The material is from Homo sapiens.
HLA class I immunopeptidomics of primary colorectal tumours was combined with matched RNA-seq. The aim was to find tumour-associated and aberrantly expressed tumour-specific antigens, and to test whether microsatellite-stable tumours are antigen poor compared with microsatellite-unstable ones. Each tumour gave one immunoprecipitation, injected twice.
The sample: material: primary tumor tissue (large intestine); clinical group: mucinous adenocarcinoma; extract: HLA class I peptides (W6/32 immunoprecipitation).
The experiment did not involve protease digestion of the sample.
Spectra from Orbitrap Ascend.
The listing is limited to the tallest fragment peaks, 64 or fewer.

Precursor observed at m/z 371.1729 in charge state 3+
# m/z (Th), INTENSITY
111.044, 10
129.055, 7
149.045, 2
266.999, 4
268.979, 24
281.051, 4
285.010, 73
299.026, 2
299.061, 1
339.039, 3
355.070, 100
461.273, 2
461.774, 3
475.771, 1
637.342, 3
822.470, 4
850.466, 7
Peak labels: y5 (637.342)
Sequence: TEEDPEHRV, probability 60%
Neutral mass: 1110.497 Da